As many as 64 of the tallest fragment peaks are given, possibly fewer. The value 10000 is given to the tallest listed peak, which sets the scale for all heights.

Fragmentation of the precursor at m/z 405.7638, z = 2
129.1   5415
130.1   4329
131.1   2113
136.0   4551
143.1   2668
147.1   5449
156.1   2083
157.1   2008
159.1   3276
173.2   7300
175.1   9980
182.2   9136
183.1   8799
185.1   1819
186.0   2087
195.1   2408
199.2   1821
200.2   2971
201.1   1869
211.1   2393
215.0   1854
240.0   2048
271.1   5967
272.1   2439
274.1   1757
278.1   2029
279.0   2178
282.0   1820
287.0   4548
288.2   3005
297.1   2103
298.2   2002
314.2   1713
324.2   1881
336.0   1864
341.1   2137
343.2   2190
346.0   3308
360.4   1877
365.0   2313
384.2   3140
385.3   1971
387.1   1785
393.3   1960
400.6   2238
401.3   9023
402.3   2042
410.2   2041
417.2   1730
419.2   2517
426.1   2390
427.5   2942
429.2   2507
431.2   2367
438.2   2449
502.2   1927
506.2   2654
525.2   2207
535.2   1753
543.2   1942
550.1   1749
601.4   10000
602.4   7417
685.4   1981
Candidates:
  GIPLGVVR (prob. 90%)
Theoretical neutral mass: 809.5123 Da
Precursor mass error: +0.9 ppm
Backbone bonds with an ion: 4 of 7
Source protein: Superfamily I DNA and RNA helicases and helicase subunits-like (Tery_2554, Q111R9)
Location: 362-369
Protein's organism: Trichodesmium erythraeum
Measured neutral mass: 809.513 Da
Residues the ladder does not order: G1-P3, L4-G5
Assigned peaks: 175.1 y1, 274.1 y2, 543.2 y5, 438.2 b5, 143.1 a2

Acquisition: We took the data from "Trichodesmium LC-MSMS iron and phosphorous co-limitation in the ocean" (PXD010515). Biological source: Trichodesmium erythraeum IMS101. Protease used: trypsin. For these measurements the instrument was Orbitrap Fusion. Fragment masses are of low resolution, good to about 0.5 m/z.